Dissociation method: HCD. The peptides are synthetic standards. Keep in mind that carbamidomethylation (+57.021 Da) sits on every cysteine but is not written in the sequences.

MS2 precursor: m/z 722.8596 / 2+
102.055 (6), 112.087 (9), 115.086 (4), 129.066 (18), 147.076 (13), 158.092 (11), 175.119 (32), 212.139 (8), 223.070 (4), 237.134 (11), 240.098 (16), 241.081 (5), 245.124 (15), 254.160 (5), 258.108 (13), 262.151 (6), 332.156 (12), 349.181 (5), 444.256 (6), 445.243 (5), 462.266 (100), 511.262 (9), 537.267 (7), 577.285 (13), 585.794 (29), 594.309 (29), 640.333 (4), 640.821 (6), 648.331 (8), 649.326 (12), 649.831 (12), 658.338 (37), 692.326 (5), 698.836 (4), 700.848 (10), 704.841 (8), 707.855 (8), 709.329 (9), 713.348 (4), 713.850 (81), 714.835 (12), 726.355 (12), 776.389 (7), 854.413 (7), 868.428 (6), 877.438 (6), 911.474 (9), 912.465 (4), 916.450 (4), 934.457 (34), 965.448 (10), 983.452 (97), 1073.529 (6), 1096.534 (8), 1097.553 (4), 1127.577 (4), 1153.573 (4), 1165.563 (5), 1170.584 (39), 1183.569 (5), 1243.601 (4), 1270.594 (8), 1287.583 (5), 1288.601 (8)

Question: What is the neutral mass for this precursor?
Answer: First m/z − 1.00728, then × 2: 1443.705 Da.

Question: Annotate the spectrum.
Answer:
- 102.055: a(1)
- 112.087: Imm-R-NH3
- 158.092: y(1)-NH3
- 175.119: y(1)
- 240.098: b(2)-H2O
- 241.081: b(2)-NH3
- 245.124: y(2)-NH3
- 254.160: int. PR
- 258.108: b(2)
- 262.151: y(2)
- 332.156: y(3)-NH3
- 349.181: y(3)
- 444.256: y(4)-H2O
- 445.243: y(4)-NH3
- 462.266: y(4)
- 511.262: b(4)
- 537.267: y(10)-NH3++
- 585.794: y(11)-NH3++
- 594.309: y(11)++
- 648.331: y(6)
- 649.326: y(12)-H2O++
- 649.831: y(12)-NH3++
- 658.338: y(12)++
- 713.850: parent-H2O++
- 776.389: y(7)
- 868.428: b(8)
- 877.438: y(8)
- 916.450: y(9)-H2O
- 934.457: y(9)
- 965.448: b(9)-H2O
- 983.452: b(9)
- 1073.529: y(10)-NH3
- 1096.534: b(10)
- 1165.563: b(11)-H2O
- 1170.584: y(11)-NH3
- 1183.569: b(11)
- 1270.594: b(12)

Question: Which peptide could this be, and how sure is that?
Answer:
1) EQPRGTQADLSSR, probability 0.99

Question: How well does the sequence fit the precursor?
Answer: Against the calculated m/z of 722.8606, the error is -1.4 ppm.